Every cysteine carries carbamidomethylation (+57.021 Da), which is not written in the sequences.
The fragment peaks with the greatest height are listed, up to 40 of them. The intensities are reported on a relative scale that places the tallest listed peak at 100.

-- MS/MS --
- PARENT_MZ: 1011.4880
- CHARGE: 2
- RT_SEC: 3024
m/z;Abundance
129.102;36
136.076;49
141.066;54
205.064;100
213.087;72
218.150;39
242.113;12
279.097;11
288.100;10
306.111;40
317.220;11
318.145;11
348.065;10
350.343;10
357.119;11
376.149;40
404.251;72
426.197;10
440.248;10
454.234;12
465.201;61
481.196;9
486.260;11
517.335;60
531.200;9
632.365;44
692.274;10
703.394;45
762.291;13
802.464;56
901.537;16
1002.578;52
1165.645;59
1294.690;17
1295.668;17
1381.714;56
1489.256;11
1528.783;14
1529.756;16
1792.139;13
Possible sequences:
1. M(ox)GTSTFSEYTVVADISVAK (almost certain)
Explained intensity: 75%
Bonds covered: 15 of 18
Organism: Homo sapiens
Peak labels:
y1-H2O: 129.102
immonium Y: 136.076
b2-CH4SO: 141.066
b2: 205.064
y2: 218.150
b3-CH4SO: 242.113
b3-H2O: 288.100
b3: 306.111
y3: 317.220
y4: 404.251
int(TFSE): 465.201
int(SEYT): 481.196
y5: 517.335
y6: 632.365
y7: 703.394
y8: 802.464
y9: 901.537
y10: 1002.578
y11: 1165.645
y12: 1294.690
y13: 1381.714
y14: 1528.783

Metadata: The sample was prepared from Homo sapiens. Fragmentation was carried out by HCD.